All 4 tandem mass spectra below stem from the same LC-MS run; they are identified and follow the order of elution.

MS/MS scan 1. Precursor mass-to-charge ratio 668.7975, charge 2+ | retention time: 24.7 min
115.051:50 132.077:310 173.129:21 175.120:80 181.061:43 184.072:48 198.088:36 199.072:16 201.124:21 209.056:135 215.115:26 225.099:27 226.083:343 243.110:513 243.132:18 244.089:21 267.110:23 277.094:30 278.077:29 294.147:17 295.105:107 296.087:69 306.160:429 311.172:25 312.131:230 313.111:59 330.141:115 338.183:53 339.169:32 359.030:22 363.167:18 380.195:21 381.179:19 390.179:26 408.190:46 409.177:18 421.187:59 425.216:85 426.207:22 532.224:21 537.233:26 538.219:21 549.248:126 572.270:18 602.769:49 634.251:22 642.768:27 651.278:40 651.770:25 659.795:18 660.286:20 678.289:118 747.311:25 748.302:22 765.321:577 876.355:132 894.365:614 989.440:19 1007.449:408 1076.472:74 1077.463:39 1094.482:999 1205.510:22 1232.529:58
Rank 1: NQSLESEQDMR
Confidence in the match: very high, 99%
Modifications: none
Elemental formula: C51H85N17O23S
Fragment ions:
  173.13 int(SL-CO)
  175.12 y1
  201.12 int(SL)
  215.12 a2
  225.10 b2-H2O
  226.08 b2-NH3
  243.11 b2
  306.16 y2
  312.13 b3-H2O
  313.11 b3-NH3
  330.14 b3
  421.19 y3
  425.22 b4-H2O
  532.22 y4-NH3
  549.25 y4
  572.27 b5
  602.77 y10-H2O(2+)
  659.80 precursor-H2O(2+)
  660.29 precursor-NH3(2+)
  678.29 y5
  747.31 y6-H2O
  748.30 y6-NH3
  765.32 y6
  876.36 y7-H2O
  894.37 y7
  989.44 y8-H2O
  1007.45 y8
  1076.47 y9-H2O
  1077.46 y9-NH3
  1094.48 y9
  1205.51 y10-NH3

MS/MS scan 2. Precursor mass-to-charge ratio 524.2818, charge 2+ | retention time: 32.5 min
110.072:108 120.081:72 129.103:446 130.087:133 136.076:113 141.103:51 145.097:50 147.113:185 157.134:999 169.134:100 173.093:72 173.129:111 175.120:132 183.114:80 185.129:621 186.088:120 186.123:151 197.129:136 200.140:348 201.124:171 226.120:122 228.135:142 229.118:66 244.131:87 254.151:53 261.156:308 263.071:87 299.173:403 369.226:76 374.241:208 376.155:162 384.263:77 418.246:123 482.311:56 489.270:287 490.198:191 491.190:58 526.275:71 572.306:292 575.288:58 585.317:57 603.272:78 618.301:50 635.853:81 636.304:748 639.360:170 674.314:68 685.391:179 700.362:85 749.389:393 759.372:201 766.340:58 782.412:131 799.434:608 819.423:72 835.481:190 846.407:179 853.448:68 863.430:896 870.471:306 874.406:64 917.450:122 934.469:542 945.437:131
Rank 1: LANIM[+15.9949]DLNK
Confidence in the match: very high, 99%
Modifications: oxidation on M5
Elemental formula: C44H78N12O15S
Fragment ions:
  129.10 y1-H2O
  130.09 y1-NH3
  147.11 y1
  157.13 a2
  185.13 b2
  186.09 int(AN)
  200.14 int(NI-CO)
  201.12 int(DL-CO)
  228.14 int(NI)
  229.12 int(DL)
  244.13 y2-NH3
  261.16 y2
  263.07 int(M[+15.9949]D)
  299.17 b3
  374.24 y3
  376.16 int(IM[+15.9949]D)
  489.27 y4
  490.20 int(NIM[+15.9949]D)
  572.31 y5-CH4SO
  636.30 y5
  674.31 b6
  685.39 y6-CH4SO
  749.39 y6
  799.43 y7-CH4SO
  846.41 y7-NH3
  863.43 y7
  870.47 y8-CH4SO
  917.45 y8-NH3
  934.47 y8

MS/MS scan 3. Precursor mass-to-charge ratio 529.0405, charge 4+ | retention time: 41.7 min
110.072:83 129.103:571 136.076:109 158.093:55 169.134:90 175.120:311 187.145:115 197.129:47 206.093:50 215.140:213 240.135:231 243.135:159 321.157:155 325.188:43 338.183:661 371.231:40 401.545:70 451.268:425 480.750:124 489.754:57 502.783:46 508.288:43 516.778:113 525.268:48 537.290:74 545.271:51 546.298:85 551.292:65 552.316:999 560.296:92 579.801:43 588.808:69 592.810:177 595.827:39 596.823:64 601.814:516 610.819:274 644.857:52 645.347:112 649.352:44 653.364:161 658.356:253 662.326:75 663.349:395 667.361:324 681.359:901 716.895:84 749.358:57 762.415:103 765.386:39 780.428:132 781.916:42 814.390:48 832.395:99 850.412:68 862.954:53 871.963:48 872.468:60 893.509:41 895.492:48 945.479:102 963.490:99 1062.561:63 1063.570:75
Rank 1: IEKPVQEAHSTLVETLYR
Confidence in the match: very high, 99%
Modifications: none
Elemental formula: C94H153N25O30
Fragment ions:
  110.07 immonium H
  136.08 immonium Y
  158.09 y1-NH3
  169.13 int(PV-CO)
  175.12 y1
  197.13 int(PV)
  215.14 a2
  243.14 b2
  321.16 y2-NH3
  325.19 int(PVQ)
  338.18 y2
  371.23 b3
  451.27 y3
  516.78 b9(2+)
  525.27 int(PVQEA)
  551.29 b10-H2O(2+)
  552.32 y4
  560.30 b10(2+)
  601.81 b11-H2O(2+)
  610.82 b11(2+)
  645.35 y11(2+)
  658.36 b12-H2O(2+)
  662.33 int(PVQEAH)
  663.35 y5-H2O
  667.36 b12(2+)
  681.36 y5
  716.90 b13(2+)
  762.42 y6-H2O
  765.39 y13-NH3(2+)
  780.43 y6
  862.95 y15-H2O(2+)
  871.96 y15(2+)
  872.47 y15(2+) 13C
  893.51 y7
  895.49 b8

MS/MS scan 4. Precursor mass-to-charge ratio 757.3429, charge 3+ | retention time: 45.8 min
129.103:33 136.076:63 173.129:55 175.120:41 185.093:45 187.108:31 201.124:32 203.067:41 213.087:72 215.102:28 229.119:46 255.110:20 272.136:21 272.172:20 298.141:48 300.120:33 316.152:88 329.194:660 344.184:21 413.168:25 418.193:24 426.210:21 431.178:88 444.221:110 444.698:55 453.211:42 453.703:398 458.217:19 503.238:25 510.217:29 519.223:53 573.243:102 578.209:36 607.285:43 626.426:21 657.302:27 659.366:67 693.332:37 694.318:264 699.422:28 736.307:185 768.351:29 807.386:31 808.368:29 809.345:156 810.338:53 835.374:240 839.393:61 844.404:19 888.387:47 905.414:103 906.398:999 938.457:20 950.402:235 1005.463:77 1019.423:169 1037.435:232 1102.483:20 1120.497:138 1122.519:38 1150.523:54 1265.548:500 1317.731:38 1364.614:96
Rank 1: DRWDYVDSIDVPDSYN[+0.9840]GPR
Confidence in the match: very high, 99%
Modifications: deamidation on N16
Elemental formula: C99H140N26O36
Fragment ions:
  136.08 immonium Y
  173.13 int(SI-CO)
  175.12 y1
  185.09 int(PD-CO)
  187.11 int(VD-CO)
  201.12 int(SI)
  203.07 int(DS)
  213.09 int(PD)
  215.10 int(VD)
  229.12 int(ID)
  255.11 b2-NH3
  272.14 b2
  272.17 y2
  298.14 int(DSI-H2O)
  300.12 int(PDS)
  316.15 int(DSI)
  329.19 y3
  418.19 b6(2+)
  426.21 y4-H2O
  431.18 int(DSID)
  444.22 y4
  444.70 y8-H2O(2+)
  453.70 y8(2+)
  458.22 b3
  503.24 y9(2+)
  510.22 b8-H2O(2+)
  519.22 b8(2+)
  573.24 b4
  578.21 int(PDSYN[+0.9840])
  607.29 y5
  694.32 y6
  736.31 b5
  807.39 a6
  809.35 y7
  835.37 b6
  888.39 y8-H2O
  906.40 y8
  950.40 b7
  1005.46 y9
  1019.42 b8-H2O
  1037.44 b8
  1102.48 y10-H2O
  1120.50 y10
  1122.52 a9
  1150.52 b9
  1265.55 b10
  1364.61 b11

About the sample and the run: The origin of the sample is Homo sapiens. Proteolysis: trypsin. Note that fragmentation was by HCD.